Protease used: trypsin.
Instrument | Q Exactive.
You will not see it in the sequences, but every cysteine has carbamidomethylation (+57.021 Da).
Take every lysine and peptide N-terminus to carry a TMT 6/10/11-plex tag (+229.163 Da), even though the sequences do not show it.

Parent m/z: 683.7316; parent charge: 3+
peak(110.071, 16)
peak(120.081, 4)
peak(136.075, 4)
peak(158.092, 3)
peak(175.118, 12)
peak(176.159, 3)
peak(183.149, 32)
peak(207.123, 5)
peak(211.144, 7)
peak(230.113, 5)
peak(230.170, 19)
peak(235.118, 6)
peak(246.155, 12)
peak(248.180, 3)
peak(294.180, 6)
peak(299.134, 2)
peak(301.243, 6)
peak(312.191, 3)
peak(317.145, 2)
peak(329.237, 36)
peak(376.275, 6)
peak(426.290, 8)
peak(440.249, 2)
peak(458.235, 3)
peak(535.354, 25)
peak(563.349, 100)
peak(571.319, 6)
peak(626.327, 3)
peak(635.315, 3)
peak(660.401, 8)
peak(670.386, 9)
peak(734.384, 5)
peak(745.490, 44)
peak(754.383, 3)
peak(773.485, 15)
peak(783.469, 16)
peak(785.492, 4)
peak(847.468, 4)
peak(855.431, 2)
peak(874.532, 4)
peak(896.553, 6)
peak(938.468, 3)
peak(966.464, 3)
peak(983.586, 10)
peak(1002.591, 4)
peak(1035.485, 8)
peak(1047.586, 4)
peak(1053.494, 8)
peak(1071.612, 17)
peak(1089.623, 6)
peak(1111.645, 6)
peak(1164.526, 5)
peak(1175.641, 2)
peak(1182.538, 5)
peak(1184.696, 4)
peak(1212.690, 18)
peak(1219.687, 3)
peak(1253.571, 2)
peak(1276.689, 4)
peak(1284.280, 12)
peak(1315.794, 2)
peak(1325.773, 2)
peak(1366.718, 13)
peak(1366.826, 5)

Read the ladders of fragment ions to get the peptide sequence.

The precursor has m/z 683.7316 and charge 3+, which gives a neutral mass of 2048.173 Da.

y ions in order from the C-terminus, measured from water plus a proton (19.018):
y1 175.118: +156.100 = R
y2 246.155: +71.037 = A
y(n) 635.315: +389.160 = an open gap
y(n) 734.384: +99.069 = V
y(n) 847.468: +113.084 = L/I
y(n) 1047.586: +200.118 = possibly L/I + S, or T + V
y(n) 1175.641: +128.055 = Q
y(n) 1276.689: +101.048 = T
Going from the last y ion to the whole peptide (MH+): 772.49 = possibly K(+229.16) + W, after taking off the terminal +229.16

b ladder, read from the N-terminal end, beginning with a proton (1.007):
b1 329.237: +328.230 = V with the terminal +229.16
b2 426.290: +97.053 = P
b3 563.349: +137.059 = H
b4 660.401: +97.052 = P
b5 773.485: +113.084 = L/I
b6 874.532: +101.047 = T
b7 1002.591: +128.059 = Q
b8 1089.623: +87.032 = S
b10 1315.794: +226.171 = a gap consistent with L/I + L/I

Given the precursor mass, the b ion at 1089.623 and the y ion at 847.468 break bonds that are 113.10 apart: L/I

That gives VPHPLTQSLLV<gap 389.160>AR; these steps do not settle the rest. Any L could be I.

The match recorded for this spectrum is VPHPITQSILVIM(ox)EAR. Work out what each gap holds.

IM(ox)E accounts for the 389.160 gap (calc. 389.162).
Peptide mass: 2048.166 Da (calculated).

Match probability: 0.99
Peak identities: 110.07 imm(H), 158.09 y1-NH3, 175.12 y1, 183.15 internal-PI-CO, 207.12 internal-PH-CO, 211.14 internal-PI, 230.11 internal-TQ, 230.17 intact tag, 235.12 internal-PH, 246.16 y2, 294.18 internal-PIT-H2O, 299.13 internal-TQS-H2O, 301.24 a1, 312.19 internal-PIT, 317.15 internal-TQS, 329.24 b1, 426.29 b2, 440.25 internal-PITQ, 458.24 y4-CH4SO, 535.35 a3, 563.35 b3, 571.32 y5-CH4SO, 635.32 y5, 660.40 b4, 670.39 y6-CH4SO, 734.38 y6, 745.49 a5, 773.49 b5, 783.47 y7-CH4SO, 847.47 y7, 874.53 b6, 896.55 y8-CH4SO, 983.59 y9-CH4SO, 1002.59 b7, 1047.59 y9, 1071.61 b8-H2O, 1089.62 b8, 1111.65 y10-CH4SO, 1175.64 y10, 1184.70 b9-H2O, 1212.69 y11-CH4SO, 1276.69 y11, 1315.79 b10, 1325.77 y12-CH4SO